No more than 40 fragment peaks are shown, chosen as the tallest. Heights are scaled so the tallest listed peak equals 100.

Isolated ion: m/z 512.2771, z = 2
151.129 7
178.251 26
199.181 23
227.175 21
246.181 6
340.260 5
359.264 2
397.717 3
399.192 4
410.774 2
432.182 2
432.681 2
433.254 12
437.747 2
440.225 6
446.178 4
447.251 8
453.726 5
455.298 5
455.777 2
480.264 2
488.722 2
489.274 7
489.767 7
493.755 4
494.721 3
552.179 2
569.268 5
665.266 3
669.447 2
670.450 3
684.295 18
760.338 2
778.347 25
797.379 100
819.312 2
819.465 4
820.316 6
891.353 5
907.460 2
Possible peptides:
  IILDEAHNV [0.99]
Modified residues: none
Bond coverage: 4 of 8
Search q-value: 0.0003
From protein: Transcription termination factor 2 (TTF2, Q9UNY4)
Residues: 734-742
Order not shown by the fragments: A6-V9
Fragment matches: {"199.18": "a2", "227.18": "b2", "340.26": "b3", "399.19": "y7^2", "440.23": "y4", "569.27": "y5", "684.30": "y6", "797.38": "y7"}

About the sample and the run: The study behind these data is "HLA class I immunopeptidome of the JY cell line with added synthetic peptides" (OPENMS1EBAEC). organism=Homo sapiens. No protease was added before measurement. Fragmentation was done with CID.